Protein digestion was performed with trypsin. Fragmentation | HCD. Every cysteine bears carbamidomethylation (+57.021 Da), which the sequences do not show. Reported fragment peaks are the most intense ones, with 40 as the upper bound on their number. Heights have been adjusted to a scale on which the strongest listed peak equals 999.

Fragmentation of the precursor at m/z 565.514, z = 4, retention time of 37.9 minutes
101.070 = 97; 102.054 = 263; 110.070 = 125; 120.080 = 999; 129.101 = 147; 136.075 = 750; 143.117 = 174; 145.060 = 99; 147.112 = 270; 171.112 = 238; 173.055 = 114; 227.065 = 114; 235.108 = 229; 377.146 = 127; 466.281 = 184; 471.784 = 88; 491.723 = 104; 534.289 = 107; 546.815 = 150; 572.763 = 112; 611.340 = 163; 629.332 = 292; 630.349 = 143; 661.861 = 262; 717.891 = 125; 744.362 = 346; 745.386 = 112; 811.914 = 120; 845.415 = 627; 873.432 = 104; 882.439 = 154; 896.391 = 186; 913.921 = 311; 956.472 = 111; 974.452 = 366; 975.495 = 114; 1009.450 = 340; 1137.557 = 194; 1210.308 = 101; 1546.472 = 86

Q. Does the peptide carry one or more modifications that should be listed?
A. Yes. The peptide carries the following: oxidation on M6.

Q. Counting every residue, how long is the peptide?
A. It has 18 residues.

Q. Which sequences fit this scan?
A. IGDFGM(ox)TRDIYETDYYRK
Confidence: 99%

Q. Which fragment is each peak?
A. {"102.054": "Imm-E", "120.080": "Imm-F", "129.101": "y1-H2O", "136.075": "Imm-Y", "143.117": "a2", "145.060": "internal GD-CO", "147.112": "y1", "171.112": "b2", "173.055": "internal GD", "377.146": "internal GDFG", "466.281": "y3", "629.332": "y4", "744.362": "y5", "845.415": "y6", "913.921": "y14^2", "974.452": "y7", "1009.450": "b9"}

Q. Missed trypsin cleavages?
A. The chain stayed uncut after R8 and R17, which makes 2.